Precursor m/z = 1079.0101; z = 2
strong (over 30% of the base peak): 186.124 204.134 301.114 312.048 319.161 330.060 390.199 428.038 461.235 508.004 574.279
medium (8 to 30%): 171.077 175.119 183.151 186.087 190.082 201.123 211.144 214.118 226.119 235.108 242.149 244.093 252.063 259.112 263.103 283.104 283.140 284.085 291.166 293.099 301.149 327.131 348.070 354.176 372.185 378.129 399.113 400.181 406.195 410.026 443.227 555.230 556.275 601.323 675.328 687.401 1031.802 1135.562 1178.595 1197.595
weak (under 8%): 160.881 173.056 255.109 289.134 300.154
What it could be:
* STDGQDFDLDASAFLLAAN[Deamidated]GK (50%)
Precursor neutral mass: 2156.006 Da
Assignments: 319.161 (y3), 204.134 (y2), 461.235 (y5), 390.199 (y4), 301.114 (internal DGQ), 186.124 (y2-H2O), 301.149 (y3-H2O), 244.093 (internal AN[Deamidated]G), 687.401 (y7), 171.077 (b2-H2O), 1178.595 (y12), 372.185 (y4-H2O), 378.129 (internal DFD), 300.154 (internal LDA)

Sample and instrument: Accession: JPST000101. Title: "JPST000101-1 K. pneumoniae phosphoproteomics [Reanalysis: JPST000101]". The sample material stems from Klebsiella pneumoniae. Recorded for this sample: extract: phosphopeptide enrichment. enzyme=trypsin. Acquisition instrument: TripleTOF 5600.